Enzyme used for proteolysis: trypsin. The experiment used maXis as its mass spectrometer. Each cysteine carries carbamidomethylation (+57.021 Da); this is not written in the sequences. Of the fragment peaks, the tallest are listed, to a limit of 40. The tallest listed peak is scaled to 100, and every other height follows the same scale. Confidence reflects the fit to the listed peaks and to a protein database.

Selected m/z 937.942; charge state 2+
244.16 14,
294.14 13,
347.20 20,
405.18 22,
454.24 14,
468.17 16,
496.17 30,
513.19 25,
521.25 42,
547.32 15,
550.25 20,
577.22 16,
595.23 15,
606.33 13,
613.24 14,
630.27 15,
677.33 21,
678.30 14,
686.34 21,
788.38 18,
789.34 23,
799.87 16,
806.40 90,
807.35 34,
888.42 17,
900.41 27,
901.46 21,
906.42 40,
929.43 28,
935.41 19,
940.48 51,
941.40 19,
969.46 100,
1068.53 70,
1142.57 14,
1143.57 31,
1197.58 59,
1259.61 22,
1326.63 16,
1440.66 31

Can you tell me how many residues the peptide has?
A total of 17 residues.

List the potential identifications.
IYSADQEVYN[Deamidated]GSVTTAR (highly likely, 85%); another sequence or form (less likely, 15%)

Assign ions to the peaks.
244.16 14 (none),
294.14 13 (none),
347.20 20 (y3+),
405.18 22 (none),
454.24 14 (none),
468.17 16 (none),
496.17 30 (none),
513.19 25 (none),
521.25 42 (none),
547.32 15 (y5+),
550.25 20 (b5+),
577.22 16 (none),
595.23 15 (none),
606.33 13 (none),
613.24 14 (none),
630.27 15 (none),
677.33 21 (none),
678.30 14 (b6+),
686.34 21 (none),
788.38 18 (y8-H2O+),
789.34 23 (b7-H2O+),
799.87 16 (y15++),
806.40 90 (y8+),
807.35 34 (b7+),
888.42 17 (b8-H2O+),
900.41 27 (none),
901.46 21 (none),
906.42 40 (b8+),
929.43 28 (precursor-NH3++),
935.41 19 (none),
940.48 51 (none),
941.40 19 (none),
969.46 100 (y9+),
1068.53 70 (y10+),
1142.57 14 (none),
1143.57 31 (none),
1197.58 59 (y11+),
1259.61 22 (none),
1326.63 16 (none),
1440.66 31 (y13+)

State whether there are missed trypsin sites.
None.